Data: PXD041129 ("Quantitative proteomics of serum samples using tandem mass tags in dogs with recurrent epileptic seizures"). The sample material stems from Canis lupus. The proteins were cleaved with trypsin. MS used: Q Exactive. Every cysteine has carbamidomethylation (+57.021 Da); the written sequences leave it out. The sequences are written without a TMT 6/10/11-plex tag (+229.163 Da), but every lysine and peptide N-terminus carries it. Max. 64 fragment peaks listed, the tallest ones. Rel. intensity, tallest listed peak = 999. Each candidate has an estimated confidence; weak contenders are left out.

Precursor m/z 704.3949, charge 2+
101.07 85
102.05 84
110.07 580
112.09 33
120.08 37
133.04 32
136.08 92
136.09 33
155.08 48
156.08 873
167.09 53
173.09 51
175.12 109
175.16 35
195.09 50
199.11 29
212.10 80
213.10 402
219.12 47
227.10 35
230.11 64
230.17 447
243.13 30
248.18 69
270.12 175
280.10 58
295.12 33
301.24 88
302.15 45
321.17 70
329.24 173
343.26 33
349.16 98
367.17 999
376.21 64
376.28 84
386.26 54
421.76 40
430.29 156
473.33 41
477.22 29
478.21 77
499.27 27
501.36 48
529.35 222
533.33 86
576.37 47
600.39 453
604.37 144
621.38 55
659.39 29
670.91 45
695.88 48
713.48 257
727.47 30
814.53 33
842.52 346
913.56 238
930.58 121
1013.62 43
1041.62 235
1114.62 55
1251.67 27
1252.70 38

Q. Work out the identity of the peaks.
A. 156.08 y1+ +H, 213.10 y2+ +G, 270.12 y3+ +G, 367.17 y4+ +P, 329.24 b1+ +V, 430.29 b2+ +T, 529.35 b3+ +V, 600.39 b4+ +A, 713.48 b5+ +I, 842.52 b6+ +E, 913.56 b7+ +A, 1041.62 b8+ +Q, 195.09 y2-H2O+, 349.16 y4-H2O+, 478.21 y5-NH3+, 301.24 a1+, 501.36 a3+, 814.53 a6+, 1013.62 a8+, 695.88 p-NH3++, 155.08 internal-PG, 212.10 internal-PGG, 243.13 internal-IE, 101.07 imm(Q), 102.05 imm(E), 110.07 imm(H), 230.17 tag ion

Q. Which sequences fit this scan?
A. VTVAIEAQPGGH [high]

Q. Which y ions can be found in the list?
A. y1, y2, y3 and y4.